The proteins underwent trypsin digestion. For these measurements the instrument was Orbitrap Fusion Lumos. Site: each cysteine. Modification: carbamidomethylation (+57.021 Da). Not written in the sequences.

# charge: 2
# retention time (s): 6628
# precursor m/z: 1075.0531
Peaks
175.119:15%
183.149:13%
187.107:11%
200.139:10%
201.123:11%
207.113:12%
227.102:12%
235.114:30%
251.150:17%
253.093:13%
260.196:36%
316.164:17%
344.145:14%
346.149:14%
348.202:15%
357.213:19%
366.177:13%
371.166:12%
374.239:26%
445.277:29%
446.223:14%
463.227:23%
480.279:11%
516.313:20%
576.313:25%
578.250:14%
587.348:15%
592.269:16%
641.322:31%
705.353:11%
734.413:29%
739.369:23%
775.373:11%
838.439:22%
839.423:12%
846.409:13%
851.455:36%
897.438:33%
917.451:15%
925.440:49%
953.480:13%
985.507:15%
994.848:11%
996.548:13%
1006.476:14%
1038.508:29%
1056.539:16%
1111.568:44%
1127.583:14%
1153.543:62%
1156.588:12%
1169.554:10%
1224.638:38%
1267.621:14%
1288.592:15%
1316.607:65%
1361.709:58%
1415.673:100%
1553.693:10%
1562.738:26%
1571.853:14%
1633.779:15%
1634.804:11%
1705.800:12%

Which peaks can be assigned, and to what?
187.107: SV internal, 207.113: a2, 251.150: LH internal, 260.196: y2, 316.164: b3-H2O, 344.145: VED internal, 348.202: PLH internal, 357.213: y3-NH3, 366.177: HLD internal, 374.239: y3, 445.277: y4, 463.227: DPLH internal, 516.313: y5, 576.313: PLHLD internal, 578.250: b5, 587.348: y6, 734.413: y7, 739.369: PLHLDY internal, 897.438: a8, 925.440: b8, 996.548: y9, 1038.508: b9, 1111.568: y10, 1153.543: b10, 1224.638: y11, 1316.607: b11, 1361.709: y12, 1415.673: b12, 1562.738: b13, 1571.853: y14, 1633.779: b14

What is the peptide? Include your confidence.
* FSVEDPLHLDYVFAAANLK (99%)